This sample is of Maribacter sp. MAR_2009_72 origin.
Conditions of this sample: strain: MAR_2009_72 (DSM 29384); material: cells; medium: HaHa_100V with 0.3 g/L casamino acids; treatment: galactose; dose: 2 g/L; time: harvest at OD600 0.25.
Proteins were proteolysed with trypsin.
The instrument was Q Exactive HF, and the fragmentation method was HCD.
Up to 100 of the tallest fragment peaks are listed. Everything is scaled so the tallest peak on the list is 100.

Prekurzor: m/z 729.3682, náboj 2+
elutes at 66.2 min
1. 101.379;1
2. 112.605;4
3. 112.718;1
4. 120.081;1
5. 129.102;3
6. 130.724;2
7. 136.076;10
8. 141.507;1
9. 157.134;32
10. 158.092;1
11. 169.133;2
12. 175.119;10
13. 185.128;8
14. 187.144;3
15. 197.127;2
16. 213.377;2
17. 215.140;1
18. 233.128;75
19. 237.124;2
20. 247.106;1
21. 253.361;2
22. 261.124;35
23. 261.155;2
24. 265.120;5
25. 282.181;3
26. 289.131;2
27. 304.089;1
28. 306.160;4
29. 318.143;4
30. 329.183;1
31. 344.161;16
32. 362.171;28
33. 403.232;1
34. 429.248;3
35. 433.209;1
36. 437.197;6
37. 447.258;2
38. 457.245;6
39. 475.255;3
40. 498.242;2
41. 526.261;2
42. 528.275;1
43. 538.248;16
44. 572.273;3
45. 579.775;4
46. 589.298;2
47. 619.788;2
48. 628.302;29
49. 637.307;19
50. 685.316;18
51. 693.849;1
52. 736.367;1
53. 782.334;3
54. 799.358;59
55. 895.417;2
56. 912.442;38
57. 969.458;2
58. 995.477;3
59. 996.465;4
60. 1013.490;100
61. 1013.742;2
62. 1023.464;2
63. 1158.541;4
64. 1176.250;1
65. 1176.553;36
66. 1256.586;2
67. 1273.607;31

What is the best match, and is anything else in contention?
1. ALPYTINFTMMR (0.99)

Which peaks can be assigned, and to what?
175.12 = y1 +R, 306.16 = y2 +M, 437.20 = y3 +M, 538.25 = y4 +T, 685.32 = y5 +F, 799.36 = y6 +N, 912.44 = y7 +I, 1013.49 = y8 +T, 1176.55 = y9 +Y, 1273.61 = y10 +P, 637.31 = y10++, 693.85 = y11++ +L, 185.13 = b2 +AL, 282.18 = b3 +P, 158.09 = y1-NH3, 289.13 = y2-NH3, 782.33 = y6-NH3, 895.42 = y7-NH3, 995.48 = y8-H2O, 996.47 = y8-NH3, 498.24 = y8-H2O++, 1158.54 = y9-H2O, 579.78 = y9-H2O++, 1256.59 = y10-NH3, 628.30 = y10-H2O++, 157.13 = a2, 187.14 = int TI-CO, 197.13 = int TI-H2O, 215.14 = int TI, 233.13 = int PY-CO, 237.12 = int YT-CO, 247.11 = int YT-H2O, 261.12 = int PY, 265.12 = int YT, 329.18 = int TIN, 344.16 = int PYT-H2O, 362.17 = int PYT, 475.26 = int LPYT, 589.30 = int PYTIN, 736.37 = int PYTINF, 120.08 = Imm-F, 136.08 = Imm-Y

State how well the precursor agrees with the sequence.
The expected m/z is 729.3676, making the error +0.8 ppm.

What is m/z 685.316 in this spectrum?
Ion: y5. m/z: 685.316. Corresponds to the last 5 residues (FTMMR), charge 1+.